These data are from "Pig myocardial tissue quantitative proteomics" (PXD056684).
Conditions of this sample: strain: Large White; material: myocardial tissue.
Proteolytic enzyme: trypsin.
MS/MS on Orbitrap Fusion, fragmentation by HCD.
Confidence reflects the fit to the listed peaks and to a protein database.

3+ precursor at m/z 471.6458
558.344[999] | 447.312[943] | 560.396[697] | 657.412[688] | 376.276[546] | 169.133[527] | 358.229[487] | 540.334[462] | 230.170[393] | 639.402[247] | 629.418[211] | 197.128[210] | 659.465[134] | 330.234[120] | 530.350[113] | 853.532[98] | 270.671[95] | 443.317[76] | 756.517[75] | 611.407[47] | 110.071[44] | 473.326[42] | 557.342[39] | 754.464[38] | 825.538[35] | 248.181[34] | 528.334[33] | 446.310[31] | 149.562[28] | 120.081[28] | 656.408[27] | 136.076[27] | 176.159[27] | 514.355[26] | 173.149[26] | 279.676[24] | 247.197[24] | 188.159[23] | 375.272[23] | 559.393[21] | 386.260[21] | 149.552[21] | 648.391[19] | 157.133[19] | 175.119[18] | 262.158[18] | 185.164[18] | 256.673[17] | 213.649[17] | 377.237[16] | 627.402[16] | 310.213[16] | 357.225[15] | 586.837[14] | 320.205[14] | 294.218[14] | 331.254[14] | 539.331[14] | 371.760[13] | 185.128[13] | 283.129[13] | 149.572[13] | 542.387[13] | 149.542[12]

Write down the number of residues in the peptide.
The peptide has 9 residues.

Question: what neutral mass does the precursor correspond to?
Subtract 1.00728 from the m/z and multiply the result by 3: 1411.916 Da.

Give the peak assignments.
  376.276 y1
  447.312 y2
  560.396 y3
  659.465 y4
  330.234 y4 2+
  756.517 y5
  358.229 b1
  558.344 b3
  657.412 b4
  754.464 b5
  853.532 b6
  542.387 y3-H2O
  540.334 b3-H2O
  639.402 b4-H2O
  443.317 a2
  530.350 a3
  629.418 a4
  825.538 a6
  157.133 internal-IA-CO
  169.133 internal-VP-CO
  185.128 internal-IA
  197.128 internal-VP
  310.213 internal-PVI
  230.170 intact tag

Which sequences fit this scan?
1. (+229.16)-QLSVPVIAK(+229.16) 0.99

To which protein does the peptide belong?
Titin (A0A480SN35), residues 16909 to 16917 (not unique: other genes encoding it, 19).

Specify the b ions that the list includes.
b1, b3, b4, b5 and b6.

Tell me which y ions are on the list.
y1, y2, y3, y4 and y5.

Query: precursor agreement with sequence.
The calculated m/z comes out at 471.6462, for an error of -0.9 ppm.